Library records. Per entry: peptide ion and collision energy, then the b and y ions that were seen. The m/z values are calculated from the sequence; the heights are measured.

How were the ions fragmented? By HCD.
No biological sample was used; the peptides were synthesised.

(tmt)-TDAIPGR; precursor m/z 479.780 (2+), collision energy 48
175.119 65 y1
232.140 4 y2
329.193 59 y3
331.218 17 b1
442.277 7 y4
446.245 100 b2
513.314 72 y5
517.282 64 b3
628.341 11 y6
630.366 7 b4

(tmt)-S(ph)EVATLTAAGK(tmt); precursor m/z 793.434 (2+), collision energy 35
376.276 100 y1
397.169 17 b1
433.297 72 y2
504.334 47 y3
575.371 43 y4
625.280 22 b3
676.419 64 y5
696.317 19 b4
789.503 32 y6
890.551 48 y7
961.588 42 y8
1060.656 15 y9
1189.699 15 y10

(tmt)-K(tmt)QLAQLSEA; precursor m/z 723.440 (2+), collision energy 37
219.098 1 y2
306.130 2 y3
450.308 41 b4++
514.337 100 b5++
570.879 24 b6++
587.428 8 b1
614.395 18 b7++
678.916 7 b8++
715.487 8 b2
828.571 8 b3
899.608 9 b4
1027.666 10 b5
1140.750 1 b6

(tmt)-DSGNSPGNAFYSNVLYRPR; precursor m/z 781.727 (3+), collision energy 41
175.119 22 y1
272.172 43 y2
296.172 2 y4++
345.197 25 b1
352.714 4 y5++
428.273 5 y3
432.229 11 b2
489.251 20 b3
502.785 6 y8++
584.317 6 y9++
591.336 9 y4
603.294 68 b4
657.851 4 y10++
690.326 100 b5
693.370 6 y11++
704.420 12 y5
803.489 3 y6
844.400 29 b7
917.532 5 y7
956.477 3 y17++
958.443 28 b8
999.993 8 y18++
1004.564 13 y8
1029.480 19 b9
1085.032 3 b18++
1167.627 7 y9
1176.548 4 b10
1314.695 3 y10

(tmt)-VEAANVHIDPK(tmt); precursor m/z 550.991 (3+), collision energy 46
237.168 1 y2++
329.239 13 b1
376.276 24 y1
458.281 26 b2
473.328 100 y2
529.318 36 b3
588.355 5 y3
600.355 46 b4
701.440 2 y4
714.398 75 b5
813.467 12 b6

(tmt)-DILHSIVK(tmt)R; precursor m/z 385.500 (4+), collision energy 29
175.119 6 y1
316.226 3 y3++
323.545 28 y6+++
345.197 20 b1
354.716 8 b4++
361.240 2 y7+++
372.768 12 y4++
398.232 5 b5++
398.934 3 y8+++
416.284 100 y5++
455.627 4 b8+++
458.281 38 b2
484.814 47 y6++
541.356 3 y7++
571.365 29 b3

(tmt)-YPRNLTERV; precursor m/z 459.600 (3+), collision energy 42
118.086 4 y1
274.187 18 y2
323.697 20 b3++
380.719 20 b4++
393.234 100 b1
403.230 13 y3
437.261 9 b5++
444.257 6 y7++
487.785 10 b6++
492.783 11 y8++
504.278 22 y4
552.306 19 b7++
617.362 11 y5
630.357 7 b8++
731.405 14 y6

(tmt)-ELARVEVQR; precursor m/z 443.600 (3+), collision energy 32
175.119 51 y1
303.178 10 y2
315.682 2 y5++
350.221 31 b4++
359.213 27 b1
399.755 6 b5++
402.246 44 y3
429.251 8 y7++
464.277 100 b6++
472.297 49 b2
485.793 40 y8++
513.811 52 b7++
531.289 59 y4
543.334 30 b3
577.840 67 b8++
630.357 56 y5
927.546 4 b6
970.579 2 y8
1026.615 3 b7

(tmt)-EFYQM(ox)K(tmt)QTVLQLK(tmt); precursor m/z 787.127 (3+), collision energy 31
359.213 45 b1
376.276 80 y1
489.360 50 y2
506.281 21 b2
617.418 58 y3
651.352 20 b6++
708.471 18 y8++
715.381 53 b7++
730.502 100 y4
781.989 10 y9++
797.403 21 b4
815.439 87 b9++
829.571 44 y5
846.018 19 y10++
871.981 63 b10++
927.550 23 y11++
930.619 53 y6
936.010 58 b11++
992.553 31 b12++
1001.084 36 y12++
1058.677 14 y7

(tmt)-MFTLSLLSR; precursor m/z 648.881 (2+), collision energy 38
175.119 100 y1
262.151 14 y2
361.211 69 b1
375.235 8 y3
488.319 7 y4
508.279 27 b2
575.351 13 y5
609.327 35 b3
688.435 13 y6
722.411 27 b4
789.483 22 y7
809.443 62 b5
922.527 34 b6
936.551 45 y8
1035.611 13 b7
1122.643 12 b8

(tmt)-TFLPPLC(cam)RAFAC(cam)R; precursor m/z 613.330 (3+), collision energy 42
175.119 36 y1
277.131 1 y4++
331.218 27 b1
335.150 4 y2
390.700 2 y6++
406.187 6 y3
470.716 1 y7++
478.286 78 b2
553.255 9 y4
575.784 5 y9++
591.370 100 b3
607.849 4 b8++
624.292 43 y5
643.368 1 b9++
680.852 5 y11++
688.423 1 b4
716.902 3 b10++
752.421 2 b11++
754.387 6 y12++
898.560 2 b6
1150.561 1 y9
1247.614 3 y10